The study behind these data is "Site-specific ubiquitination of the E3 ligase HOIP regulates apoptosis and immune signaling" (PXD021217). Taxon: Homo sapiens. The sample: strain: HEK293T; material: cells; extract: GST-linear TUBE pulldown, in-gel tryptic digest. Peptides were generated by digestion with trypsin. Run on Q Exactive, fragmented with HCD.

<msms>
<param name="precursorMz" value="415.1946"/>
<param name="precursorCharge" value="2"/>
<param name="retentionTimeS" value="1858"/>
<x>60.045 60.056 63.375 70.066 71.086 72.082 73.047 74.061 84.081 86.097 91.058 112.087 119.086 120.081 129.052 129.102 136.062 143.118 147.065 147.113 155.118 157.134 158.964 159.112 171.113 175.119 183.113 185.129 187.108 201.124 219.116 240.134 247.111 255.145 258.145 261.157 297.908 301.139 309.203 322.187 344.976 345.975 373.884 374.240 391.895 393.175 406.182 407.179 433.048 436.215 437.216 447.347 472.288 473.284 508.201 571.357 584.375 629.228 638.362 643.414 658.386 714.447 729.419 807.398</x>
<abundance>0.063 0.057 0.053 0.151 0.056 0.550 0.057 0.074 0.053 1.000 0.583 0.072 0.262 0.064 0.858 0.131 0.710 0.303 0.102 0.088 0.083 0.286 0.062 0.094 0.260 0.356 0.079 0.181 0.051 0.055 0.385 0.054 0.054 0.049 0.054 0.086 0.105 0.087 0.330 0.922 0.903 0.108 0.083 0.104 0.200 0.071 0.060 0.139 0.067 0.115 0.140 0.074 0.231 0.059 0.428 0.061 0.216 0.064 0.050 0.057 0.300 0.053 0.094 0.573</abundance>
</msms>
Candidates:
- LAADDFR + a sodium ion in place of a proton (+21.982 Da) (site open) - strong
Measured neutral mass: 828.375 Da
Peak annotations: 175.119 y1 +R; 322.187 y2 +F; 437.216 y3 +D; 185.129 b2 +LA; 393.175 b4 +AD[Cation:Na]; 508.201 b5 +D; 157.134 a2; 86.097 Imm-L/I; 112.087 Imm-R-NH3; 120.081 Imm-F